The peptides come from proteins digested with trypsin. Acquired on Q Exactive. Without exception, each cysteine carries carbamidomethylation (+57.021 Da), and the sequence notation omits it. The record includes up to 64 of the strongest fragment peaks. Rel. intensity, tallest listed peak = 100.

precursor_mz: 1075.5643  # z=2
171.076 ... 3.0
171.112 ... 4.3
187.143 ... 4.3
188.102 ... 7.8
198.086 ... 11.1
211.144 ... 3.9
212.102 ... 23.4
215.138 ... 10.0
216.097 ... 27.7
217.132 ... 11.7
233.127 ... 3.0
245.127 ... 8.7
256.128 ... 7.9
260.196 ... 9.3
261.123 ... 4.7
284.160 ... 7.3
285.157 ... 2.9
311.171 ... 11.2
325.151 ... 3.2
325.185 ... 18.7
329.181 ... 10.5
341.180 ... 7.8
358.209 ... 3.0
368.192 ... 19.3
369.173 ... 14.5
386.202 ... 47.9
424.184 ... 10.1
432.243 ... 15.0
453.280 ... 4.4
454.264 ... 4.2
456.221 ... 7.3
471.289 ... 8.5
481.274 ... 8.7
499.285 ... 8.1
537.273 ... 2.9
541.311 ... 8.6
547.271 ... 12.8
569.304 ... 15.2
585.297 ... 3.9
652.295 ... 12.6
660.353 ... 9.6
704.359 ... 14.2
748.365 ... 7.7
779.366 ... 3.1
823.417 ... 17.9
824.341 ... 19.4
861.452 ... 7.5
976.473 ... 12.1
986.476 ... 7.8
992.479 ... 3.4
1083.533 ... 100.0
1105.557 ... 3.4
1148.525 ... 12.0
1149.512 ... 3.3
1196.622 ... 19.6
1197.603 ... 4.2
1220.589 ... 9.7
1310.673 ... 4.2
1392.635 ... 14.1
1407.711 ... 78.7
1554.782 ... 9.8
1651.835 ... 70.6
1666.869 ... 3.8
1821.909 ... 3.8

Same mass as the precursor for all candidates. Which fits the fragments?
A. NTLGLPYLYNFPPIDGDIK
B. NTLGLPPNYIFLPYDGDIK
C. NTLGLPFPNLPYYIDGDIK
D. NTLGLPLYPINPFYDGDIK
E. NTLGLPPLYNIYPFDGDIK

NTLGLPFPNLPYYIDGDIK, candidate C. Matching b and y ions: 11 for A, 10 for B, 16 for C, 10 for D and 10 for E.

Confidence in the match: very strong, 99%
Marked peaks:
171.11,int LG
187.14,int TL-CO
188.10,a2
198.09,b2-H2O
211.14,int LP
212.10,int PN
215.14,int TL
216.10,b2
217.13,int PF-CO
233.13,int PY-CO
245.13,int PF
260.20,y2
261.12,int PY
311.17,b3-H2O
325.19,int PNL
329.18,b3
358.21,a4
368.19,b4-H2O
369.17,b4-NH3
386.20,b4
424.18,int PYY
432.24,y4
456.22,int PFPN
471.29,a5
481.27,b5-H2O
499.29,b5
547.27,y5
569.30,int PFPNL
585.30,int PNLPY
652.30,int PYYID
660.35,y6
704.36,y12^2
748.37,int PNLPYY
823.42,y7
986.48,y8
1083.53,y9
1196.62,y10
1407.71,y12
1554.78,y13
1651.84,y14